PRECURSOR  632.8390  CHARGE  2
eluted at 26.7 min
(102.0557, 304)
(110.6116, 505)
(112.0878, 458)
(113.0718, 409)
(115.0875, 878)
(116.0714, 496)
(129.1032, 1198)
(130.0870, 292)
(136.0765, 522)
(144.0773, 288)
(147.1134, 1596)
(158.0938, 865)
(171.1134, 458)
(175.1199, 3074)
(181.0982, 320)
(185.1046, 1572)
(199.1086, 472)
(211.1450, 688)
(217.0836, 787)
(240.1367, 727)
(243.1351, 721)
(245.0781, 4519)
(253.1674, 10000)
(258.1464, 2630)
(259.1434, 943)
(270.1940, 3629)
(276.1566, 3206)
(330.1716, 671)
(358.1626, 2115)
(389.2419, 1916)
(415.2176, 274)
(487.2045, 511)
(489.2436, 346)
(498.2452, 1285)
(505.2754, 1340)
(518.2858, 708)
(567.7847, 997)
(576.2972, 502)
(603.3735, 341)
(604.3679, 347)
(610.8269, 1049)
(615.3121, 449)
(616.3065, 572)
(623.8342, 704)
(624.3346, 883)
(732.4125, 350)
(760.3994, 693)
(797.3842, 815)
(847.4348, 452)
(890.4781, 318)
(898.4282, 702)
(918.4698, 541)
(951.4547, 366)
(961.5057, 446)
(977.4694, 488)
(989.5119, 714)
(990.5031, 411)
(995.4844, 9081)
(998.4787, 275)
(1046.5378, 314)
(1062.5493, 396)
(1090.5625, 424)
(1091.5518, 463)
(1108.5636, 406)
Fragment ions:
175.12,y1
505.28,y5
797.38,y7
898.43,y8
995.48,y9
498.25,y9++
576.30,y10++
270.19,b2
760.40,b6
847.43,b7
918.47,b8
989.51,b9
1090.56,b10
158.09,y1-NH3
259.14,y2-NH3
616.31,y6-H2O
977.47,y9-H2O
489.24,y9-H2O++
567.78,y10-NH3++
253.17,b2-NH3
415.22,b7-H2O++
732.41,a6
890.48,a8
623.83,p-H2O++
171.11,internal PT-CO
181.10,internal PT-H2O
199.11,internal PT
217.08,internal ES
102.06,E immonium
112.09,R-NH3 immonium
136.08,Y immonium
624.33,p-H2O++ iso1
Matches:
#1 IRPTYESAATR | 99%
Mods: none
Calculated mass: 1263.6571 Da
Mass error: +5.0 ppm
Explained intensity: 58%
Bond coverage: 9 of 10
Neutral mass: 1263.663 Da
Stretches of unproven order: Y5-E6

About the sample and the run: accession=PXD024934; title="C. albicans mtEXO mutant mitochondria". Organism(s): Candida albicans. The sample: material: isolated mitochondria; extract: FASP trypsin digest. Protease for the digest: trypsin. Mass spectrometer: LTQ Orbitrap Elite. Fragmentation method: HCD.